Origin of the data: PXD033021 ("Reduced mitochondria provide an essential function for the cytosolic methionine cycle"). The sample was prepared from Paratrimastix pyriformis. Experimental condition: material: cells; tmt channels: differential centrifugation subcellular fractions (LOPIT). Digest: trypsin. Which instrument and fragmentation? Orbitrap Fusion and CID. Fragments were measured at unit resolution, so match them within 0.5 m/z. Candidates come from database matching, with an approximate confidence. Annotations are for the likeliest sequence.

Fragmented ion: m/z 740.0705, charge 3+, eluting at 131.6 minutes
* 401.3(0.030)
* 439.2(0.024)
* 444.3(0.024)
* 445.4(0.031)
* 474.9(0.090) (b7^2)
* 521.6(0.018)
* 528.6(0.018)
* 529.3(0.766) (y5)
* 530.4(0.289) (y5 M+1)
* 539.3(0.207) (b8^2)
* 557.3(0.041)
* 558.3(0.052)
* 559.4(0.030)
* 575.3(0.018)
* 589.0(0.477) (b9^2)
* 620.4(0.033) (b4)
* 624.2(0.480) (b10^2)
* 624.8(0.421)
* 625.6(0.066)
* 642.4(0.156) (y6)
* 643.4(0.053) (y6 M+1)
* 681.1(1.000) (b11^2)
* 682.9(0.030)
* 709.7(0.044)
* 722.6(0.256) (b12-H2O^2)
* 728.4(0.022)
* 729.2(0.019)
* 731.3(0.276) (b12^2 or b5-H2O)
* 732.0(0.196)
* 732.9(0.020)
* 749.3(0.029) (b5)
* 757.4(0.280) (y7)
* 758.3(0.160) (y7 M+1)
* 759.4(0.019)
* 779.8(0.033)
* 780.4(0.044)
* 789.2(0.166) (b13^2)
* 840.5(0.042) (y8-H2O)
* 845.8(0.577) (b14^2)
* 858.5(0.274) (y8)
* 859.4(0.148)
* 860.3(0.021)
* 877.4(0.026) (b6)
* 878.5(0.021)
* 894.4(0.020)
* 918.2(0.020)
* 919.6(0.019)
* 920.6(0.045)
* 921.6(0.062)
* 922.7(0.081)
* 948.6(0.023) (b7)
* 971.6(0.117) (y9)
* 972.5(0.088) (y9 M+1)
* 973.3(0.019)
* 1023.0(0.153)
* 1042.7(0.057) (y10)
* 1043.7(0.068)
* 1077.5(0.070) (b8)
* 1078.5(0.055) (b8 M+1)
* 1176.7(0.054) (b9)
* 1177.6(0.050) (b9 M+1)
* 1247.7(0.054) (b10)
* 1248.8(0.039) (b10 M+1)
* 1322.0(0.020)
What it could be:
1. (+229.16)-GLGYEQAEVAITDLPSGIR: confident
Modified residues: a TMT 6/10/11-plex tag on the N-terminus
Mass error: +2.4 ppm
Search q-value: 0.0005
From protein: CUB domain-containing protein (PAPYR_7795, A0ABQ8UC56)
Position in protein: 116-134
Specificity: one end was not made by the enzyme